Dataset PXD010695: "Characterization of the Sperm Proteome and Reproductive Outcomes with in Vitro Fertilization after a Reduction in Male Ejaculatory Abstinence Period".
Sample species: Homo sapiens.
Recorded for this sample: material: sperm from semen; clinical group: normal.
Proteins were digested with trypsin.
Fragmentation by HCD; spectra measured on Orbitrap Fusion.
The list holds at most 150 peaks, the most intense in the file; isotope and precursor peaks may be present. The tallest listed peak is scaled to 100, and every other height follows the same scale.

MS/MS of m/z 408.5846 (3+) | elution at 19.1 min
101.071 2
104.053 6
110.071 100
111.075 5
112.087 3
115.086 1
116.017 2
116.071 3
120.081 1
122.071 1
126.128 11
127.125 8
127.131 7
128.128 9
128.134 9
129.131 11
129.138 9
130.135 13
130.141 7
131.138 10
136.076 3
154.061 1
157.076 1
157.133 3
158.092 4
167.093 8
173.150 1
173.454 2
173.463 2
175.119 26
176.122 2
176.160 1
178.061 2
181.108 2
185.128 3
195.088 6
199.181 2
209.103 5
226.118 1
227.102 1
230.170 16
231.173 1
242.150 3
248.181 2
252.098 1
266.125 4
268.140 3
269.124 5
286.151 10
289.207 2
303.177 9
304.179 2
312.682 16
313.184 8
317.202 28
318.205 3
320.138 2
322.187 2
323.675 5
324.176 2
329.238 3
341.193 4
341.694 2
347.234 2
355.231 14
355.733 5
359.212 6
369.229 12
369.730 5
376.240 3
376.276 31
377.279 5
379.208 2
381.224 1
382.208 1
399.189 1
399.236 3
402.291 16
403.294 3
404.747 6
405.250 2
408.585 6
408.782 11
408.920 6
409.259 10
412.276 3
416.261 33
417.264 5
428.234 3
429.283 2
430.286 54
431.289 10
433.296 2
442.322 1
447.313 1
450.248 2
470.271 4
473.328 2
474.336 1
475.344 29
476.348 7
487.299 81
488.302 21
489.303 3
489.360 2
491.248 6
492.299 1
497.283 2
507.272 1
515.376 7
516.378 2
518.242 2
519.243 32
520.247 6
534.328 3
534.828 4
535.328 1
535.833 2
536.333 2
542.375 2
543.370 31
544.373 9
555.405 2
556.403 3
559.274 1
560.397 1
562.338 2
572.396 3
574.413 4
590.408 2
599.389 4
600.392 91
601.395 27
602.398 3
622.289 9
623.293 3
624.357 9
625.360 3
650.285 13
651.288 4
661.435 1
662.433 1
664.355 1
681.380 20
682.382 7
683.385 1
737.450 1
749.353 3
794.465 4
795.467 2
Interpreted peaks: 376.276 y1 +K[+229.1629], 624.357 y3 +M[+15.9949]T, 312.682 y3^2+, 681.380 y4 +G, 341.193 y4^2+, 794.465 y5 +I, 317.202 b1 +[+229.1629]-S, 430.286 b2 +L, 543.370 b3 +I, 600.392 b4 +G, 664.355 y4-NH3, 412.276 b2-H2O, 289.207 a1, 402.291 a2, 515.376 a3, 572.396 a4, 408.585 p^3+, 104.053 immonium M, 230.170 whole tag, 126.128 reporter ion, 127.125 reporter ion, 127.131 reporter ion, 128.128 reporter ion, 128.134 reporter ion, 129.131 reporter ion, 129.138 reporter ion, 130.135 reporter ion, 130.141 reporter ion, 131.138 reporter ion, 231.173 whole tag isotope, 313.184 y3^2+ isotope, 318.205 b1 isotope, 341.694 y4^2+ isotope, 377.279 y1 isotope, 403.294 a2 isotope, 408.920 p^3+ isotope, 431.289 b2 isotope, 516.378 a3 isotope, 544.373 b3 isotope, 601.395 b4 isotope, 602.398 b4 2nd isotope, 625.360 y3 isotope, 682.382 y4 isotope, 683.385 y4 2nd isotope, 795.467 y5 isotope
Peptide matches:
1) [+229.1629]-SLIGM[+15.9949]TK[+229.1629], 0.85
Theoretical neutral mass: 1222.7361 Da | Error: -3.4 ppm | Intensity explained: 45% | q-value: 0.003 | Protein match: Sorting nexin-1 (SNX1, Q13596) | Precursor neutral mass: 1222.732 Da